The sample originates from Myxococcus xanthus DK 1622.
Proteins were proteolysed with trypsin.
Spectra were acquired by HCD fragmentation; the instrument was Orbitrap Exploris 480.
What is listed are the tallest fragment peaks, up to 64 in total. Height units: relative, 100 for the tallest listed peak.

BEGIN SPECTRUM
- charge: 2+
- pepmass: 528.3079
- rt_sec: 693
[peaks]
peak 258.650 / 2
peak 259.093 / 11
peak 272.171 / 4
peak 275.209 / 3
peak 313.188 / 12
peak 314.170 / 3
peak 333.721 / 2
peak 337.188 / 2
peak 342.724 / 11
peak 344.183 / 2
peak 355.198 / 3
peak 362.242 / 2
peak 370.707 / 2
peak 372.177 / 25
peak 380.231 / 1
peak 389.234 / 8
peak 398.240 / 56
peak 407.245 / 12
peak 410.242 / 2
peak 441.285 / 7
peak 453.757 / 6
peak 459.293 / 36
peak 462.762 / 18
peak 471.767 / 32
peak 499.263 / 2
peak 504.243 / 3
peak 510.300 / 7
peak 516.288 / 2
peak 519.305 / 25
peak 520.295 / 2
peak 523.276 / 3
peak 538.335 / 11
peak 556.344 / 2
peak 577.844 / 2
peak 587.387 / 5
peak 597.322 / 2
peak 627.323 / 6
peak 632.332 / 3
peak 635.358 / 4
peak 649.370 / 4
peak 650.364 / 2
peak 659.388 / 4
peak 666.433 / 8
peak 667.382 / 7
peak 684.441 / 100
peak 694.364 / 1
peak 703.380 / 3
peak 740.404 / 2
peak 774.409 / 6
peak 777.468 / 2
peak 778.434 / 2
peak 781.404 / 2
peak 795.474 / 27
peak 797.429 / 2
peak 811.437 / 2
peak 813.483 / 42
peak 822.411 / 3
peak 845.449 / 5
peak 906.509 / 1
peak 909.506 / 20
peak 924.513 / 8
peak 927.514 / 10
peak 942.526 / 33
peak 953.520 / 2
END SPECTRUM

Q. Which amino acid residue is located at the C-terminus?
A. Lysine (K)

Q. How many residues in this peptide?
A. Residues: 9.

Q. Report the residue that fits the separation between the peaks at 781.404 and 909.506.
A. Spacing 128.102 -> lysine (K), residue mass 128.095.

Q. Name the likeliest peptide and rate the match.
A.
1) IEEPKPSKK, probability 99%

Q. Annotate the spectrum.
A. 259.093 internal-EE; 275.209 y2; 313.188 internal-KPS; 333.721 y6-H2O^2; 337.188 internal-EPK-H2O; 342.724 y6^2; 344.183 a3; 355.198 internal-EPK; 362.242 y3; 372.177 b3; 398.240 y7-H2O^2; 407.245 y7^2; 410.242 internal-PKPS; 441.285 y4-H2O; 459.293 y4; 462.762 y8-H2O^2; 471.767 y8^2; 519.305 precursor-H2O^2; 538.335 internal-PKPSK; 587.387 y5; 597.322 b5; 666.433 y6-H2O; 684.441 y6; 781.404 b7; 795.474 y7-H2O; 813.483 y7; 909.506 b8; 924.513 y8-H2O; 942.526 y8